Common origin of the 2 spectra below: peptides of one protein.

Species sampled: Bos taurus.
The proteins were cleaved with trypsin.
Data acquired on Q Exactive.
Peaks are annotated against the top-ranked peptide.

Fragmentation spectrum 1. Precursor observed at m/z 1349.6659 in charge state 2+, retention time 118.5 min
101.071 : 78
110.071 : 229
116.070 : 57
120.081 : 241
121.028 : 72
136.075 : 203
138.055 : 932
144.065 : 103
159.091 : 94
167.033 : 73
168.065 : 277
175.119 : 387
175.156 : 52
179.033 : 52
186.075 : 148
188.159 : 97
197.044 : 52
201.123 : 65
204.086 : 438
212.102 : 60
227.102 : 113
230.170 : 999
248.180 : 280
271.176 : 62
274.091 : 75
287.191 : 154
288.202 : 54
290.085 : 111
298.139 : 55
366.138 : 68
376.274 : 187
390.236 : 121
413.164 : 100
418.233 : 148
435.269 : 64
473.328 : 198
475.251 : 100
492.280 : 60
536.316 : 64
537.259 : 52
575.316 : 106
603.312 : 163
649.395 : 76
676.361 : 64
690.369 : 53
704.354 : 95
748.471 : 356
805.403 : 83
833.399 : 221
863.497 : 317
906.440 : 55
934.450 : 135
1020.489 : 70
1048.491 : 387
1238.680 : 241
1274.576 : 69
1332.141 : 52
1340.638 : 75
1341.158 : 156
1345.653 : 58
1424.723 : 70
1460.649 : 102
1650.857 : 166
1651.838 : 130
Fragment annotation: y1 = 175.119, y2 = 288.202, y3 = 435.269, y4 = 536.316, y5 = 649.395, y6 = 748.471, y7 = 863.497, y10 = 1238.680, y12 = 1424.723, b1 = 287.191, b2 = 418.233, b3 = 475.251, b4 = 603.312, b5 = 704.354, b6 = 833.399, b7 = 934.450, b8 = 1048.491, b10 = 1274.576, b12 = 1460.649, y2-NH3 = 271.176, a2 = 390.236, a4 = 575.316, a5 = 676.361, a6 = 805.403, a8 = 1020.489, p-H2O^2 = 1340.638, p-NH3^2 = 1341.158, internal-PEA = 298.139, internal-PEAD = 413.164, immonium Q = 101.071, immonium F = 120.081, whole tag = 230.170
Match: [TMT6plex]-GMGQTETNPEADLFDDVITFIR
Estimated confidence: 99%

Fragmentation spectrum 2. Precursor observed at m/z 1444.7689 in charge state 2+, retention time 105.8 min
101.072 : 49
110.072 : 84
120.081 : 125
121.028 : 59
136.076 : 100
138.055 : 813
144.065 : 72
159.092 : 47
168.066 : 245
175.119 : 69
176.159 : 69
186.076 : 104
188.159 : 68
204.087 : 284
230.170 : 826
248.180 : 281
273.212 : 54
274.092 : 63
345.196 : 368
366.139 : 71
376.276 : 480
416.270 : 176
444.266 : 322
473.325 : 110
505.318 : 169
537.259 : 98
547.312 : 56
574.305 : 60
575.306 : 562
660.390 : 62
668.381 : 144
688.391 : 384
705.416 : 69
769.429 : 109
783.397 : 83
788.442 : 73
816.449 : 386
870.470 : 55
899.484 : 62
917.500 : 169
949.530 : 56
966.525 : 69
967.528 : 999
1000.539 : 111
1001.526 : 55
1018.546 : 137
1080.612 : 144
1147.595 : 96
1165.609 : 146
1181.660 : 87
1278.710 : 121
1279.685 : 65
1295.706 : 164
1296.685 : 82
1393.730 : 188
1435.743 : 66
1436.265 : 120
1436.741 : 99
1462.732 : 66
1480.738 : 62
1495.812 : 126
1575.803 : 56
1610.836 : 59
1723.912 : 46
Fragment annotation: y1 = 376.276, y2 = 505.318, y3 = 668.381, y4 = 769.429, y5 = 870.470, y6 = 967.528, y7 = 1080.612, y8 = 1181.660, y9 = 1295.706, y11 = 1495.812, y12 = 1610.836, b1 = 345.196, b2 = 444.266, b3 = 575.306, b4 = 688.391, b5 = 816.449, b6 = 917.500, b7 = 1018.546, b8 = 1165.609, b10 = 1393.730, b6-H2O = 899.484, b7-H2O = 1000.539, b7-NH3 = 1001.526, b8-H2O = 1147.595, b11-H2O = 1462.732, a2 = 416.270, a3 = 547.312, p-NH3^2 = 1436.265, immonium Q = 101.072, immonium F = 120.081, immonium Y = 136.076, whole tag = 230.170
Match: [TMT6plex]-DVMLQTTFLDSINTLPTTYEK[TMT6plex]
Estimated confidence: 99%

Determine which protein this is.
Complement component C9 (C9, Q3MHN2).

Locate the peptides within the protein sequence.
DVMLQTTFLDSINTLPTTYEK (317-337), GMGQTETNPEADLFDDVITFIR (413-434).

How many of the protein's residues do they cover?
43 of 548 residues, which is 8%.